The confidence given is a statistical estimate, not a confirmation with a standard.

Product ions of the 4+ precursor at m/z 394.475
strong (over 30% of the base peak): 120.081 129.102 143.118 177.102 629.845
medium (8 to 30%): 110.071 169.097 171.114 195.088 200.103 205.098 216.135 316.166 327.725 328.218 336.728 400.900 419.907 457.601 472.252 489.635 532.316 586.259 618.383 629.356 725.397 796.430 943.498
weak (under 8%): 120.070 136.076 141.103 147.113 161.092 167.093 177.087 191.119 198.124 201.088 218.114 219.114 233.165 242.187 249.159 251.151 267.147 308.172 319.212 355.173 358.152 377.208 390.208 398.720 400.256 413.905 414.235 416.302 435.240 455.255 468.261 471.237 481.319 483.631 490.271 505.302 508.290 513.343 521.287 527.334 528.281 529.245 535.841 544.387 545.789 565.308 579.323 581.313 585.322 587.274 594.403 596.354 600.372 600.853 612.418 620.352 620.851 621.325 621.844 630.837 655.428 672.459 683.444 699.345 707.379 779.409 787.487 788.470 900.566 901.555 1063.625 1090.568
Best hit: GFIGHYLDQKRLK (confidence 0.99)
PTMs: none | Elemental formula: C73H115N21O18 | Intensity explained: 50% | Bonds covered: 10 of 12 | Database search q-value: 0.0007 | Protein: ATP-citrate synthase (ACLY, P53396) | Organism: Homo sapiens | Order not shown by the fragments: G1-F2, R11-L12
Fragment assignments:
m/z 147.113: y1
m/z 416.302: y3
m/z 544.387: y4
m/z 672.459: y5
m/z 336.728: y5²⁺
m/z 787.487: y6
m/z 900.566: y7
m/z 1063.625: y8
m/z 532.316: y8²⁺
m/z 600.853: y9²⁺
m/z 400.900: y9³⁺
m/z 629.356: y10²⁺
m/z 419.907: y10³⁺
m/z 457.601: y11³⁺
m/z 205.098: b2
m/z 129.102: y1-H2O
m/z 242.187: y2-H2O
m/z 655.428: y5-NH3
m/z 328.218: y5-NH3²⁺
m/z 620.352: y10-H2O²⁺
m/z 620.851: y10-NH3²⁺
m/z 177.102: a2
m/z 308.172: IGH internal
m/z 358.152: GHY internal
m/z 471.237: IGHY internal
m/z 529.245: HYLD internal
m/z 110.071: immonium H
m/z 120.081: immonium F
m/z 136.076: immonium Y
Apparently also in the isolation window: TSKPAFFAEKLHQA (4+, m/z 394.46): y2 218.114, y3 355.173, b4 414.235, y4 468.261, y5 596.354, y6 725.397, b7 779.409, y7 796.430, y8 943.498, y9 1090.568

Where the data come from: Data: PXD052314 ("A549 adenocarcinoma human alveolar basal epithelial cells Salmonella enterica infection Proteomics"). Species listed for the study: Escherichia coli and Homo sapiens. A549 cells infected with Salmonella enterica; MAPP proteasome-peptide isolation, proteasome pull-down and whole-cell extract; trypsin digestion for shotgun; label-free LC-MS/MS on Orbitrap Exploris 480. The sample: strain: A549; material: cells. A protease was not used on the sample before the peptides were measured. These are HCD spectra acquired on Orbitrap Exploris 480.